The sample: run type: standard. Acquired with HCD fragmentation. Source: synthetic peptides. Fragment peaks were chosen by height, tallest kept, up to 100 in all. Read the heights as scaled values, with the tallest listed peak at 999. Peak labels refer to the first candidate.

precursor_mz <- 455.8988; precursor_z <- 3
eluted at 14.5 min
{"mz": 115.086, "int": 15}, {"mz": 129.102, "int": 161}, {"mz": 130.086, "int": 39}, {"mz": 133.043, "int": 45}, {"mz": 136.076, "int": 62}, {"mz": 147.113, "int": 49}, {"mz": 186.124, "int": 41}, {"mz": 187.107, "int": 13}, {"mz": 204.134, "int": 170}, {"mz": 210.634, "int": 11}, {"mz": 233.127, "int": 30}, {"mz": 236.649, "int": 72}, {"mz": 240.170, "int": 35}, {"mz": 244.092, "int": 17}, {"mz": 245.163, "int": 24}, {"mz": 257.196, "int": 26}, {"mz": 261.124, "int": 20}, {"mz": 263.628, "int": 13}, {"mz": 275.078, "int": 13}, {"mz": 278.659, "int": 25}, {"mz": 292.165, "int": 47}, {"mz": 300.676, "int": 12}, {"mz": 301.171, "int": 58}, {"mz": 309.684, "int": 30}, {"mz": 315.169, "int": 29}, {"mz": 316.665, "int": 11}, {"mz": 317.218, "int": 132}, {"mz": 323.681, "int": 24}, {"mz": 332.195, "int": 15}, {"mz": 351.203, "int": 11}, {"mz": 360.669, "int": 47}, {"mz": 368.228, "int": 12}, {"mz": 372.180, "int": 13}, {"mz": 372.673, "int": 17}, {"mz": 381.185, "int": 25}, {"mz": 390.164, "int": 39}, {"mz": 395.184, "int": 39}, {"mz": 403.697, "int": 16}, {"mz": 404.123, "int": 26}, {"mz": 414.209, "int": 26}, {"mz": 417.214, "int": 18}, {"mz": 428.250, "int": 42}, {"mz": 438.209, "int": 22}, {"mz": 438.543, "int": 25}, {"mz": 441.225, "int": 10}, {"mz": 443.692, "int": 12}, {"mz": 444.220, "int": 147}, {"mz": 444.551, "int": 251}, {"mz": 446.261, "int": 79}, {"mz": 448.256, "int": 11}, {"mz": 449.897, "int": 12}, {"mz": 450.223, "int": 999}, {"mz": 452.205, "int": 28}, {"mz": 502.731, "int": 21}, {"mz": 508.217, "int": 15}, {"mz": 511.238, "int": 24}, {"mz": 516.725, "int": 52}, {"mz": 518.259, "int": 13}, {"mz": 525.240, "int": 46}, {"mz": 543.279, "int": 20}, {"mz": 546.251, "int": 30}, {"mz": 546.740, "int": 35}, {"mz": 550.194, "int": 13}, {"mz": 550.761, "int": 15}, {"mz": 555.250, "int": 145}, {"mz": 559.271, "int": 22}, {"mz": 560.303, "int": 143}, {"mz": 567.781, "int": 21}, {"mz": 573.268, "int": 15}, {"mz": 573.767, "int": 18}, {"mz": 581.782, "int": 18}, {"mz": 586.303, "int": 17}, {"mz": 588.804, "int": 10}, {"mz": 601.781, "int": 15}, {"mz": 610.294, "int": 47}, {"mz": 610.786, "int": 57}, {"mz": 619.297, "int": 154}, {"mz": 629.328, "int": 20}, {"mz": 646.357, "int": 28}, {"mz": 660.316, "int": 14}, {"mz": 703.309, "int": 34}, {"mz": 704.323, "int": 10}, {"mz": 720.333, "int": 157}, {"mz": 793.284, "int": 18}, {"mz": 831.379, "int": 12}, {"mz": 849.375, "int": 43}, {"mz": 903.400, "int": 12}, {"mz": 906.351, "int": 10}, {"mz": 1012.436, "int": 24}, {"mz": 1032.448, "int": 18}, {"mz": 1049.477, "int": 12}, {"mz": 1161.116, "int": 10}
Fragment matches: y1 +K (147.113), y2 +G (204.134), y3 +L (317.218), y4 +E (446.261), y5 +N (560.303), y6 +C[Carbamidomethyl] (720.333), y6++ (360.669), y7 +E (849.375), y8 +Y (1012.436), y9++ +P (555.250), y10++ +K (619.297), b2 +KK (257.196), b2++ (129.102), b5 +PYE (646.357), b5++ (323.681), b6++ +C[Carbamidomethyl] (403.697), b8 +NE (1049.477), b8++ (525.240), b9++ +L (581.782), b10++ +G (610.294), y1-NH3 (130.086), y2-H2O (186.124), y2-NH3 (187.107), y4-H2O (428.250), y5-NH3 (543.279), y6-NH3 (703.309), y9-NH3++ (546.740), y10-NH3++ (610.786), b2-NH3 (240.170), b5-NH3 (629.328), b5-NH3++ (315.169), b6-NH3++ (395.184), b7-NH3 (903.400), b7-NH3++ (452.205), b8-NH3 (1032.448), b8-NH3++ (516.725), b9-NH3++ (573.268), b10-NH3++ (601.781), precursor-H2O+++ (449.897), precursor-NH3+++ (450.223), int PY-CO (233.127), int NE (244.092), int PY (261.124), int C[Carbamidomethyl]N (275.078), int PYE (390.164), int EC[Carbamidomethyl]N (404.123), int KPYE (518.259), int PYEC[Carbamidomethyl] (550.194), int PYEC[Carbamidomethyl]NE (793.284), C(cam) immonium (133.043), Y immonium (136.076), b9-NH3++ 13C (573.767)
Suggested sequence: KKPYEC[Carbamidomethyl]NELGK
Confidence: high, 99%
Modifications: carbamidomethylation on C6
Chemical formula: C59H96N16O19S
Error: -0.9 ppm
Intensity explained: 74%
Backbone bonds with an ion: 10 of 10
Observed mass: 1364.675 Da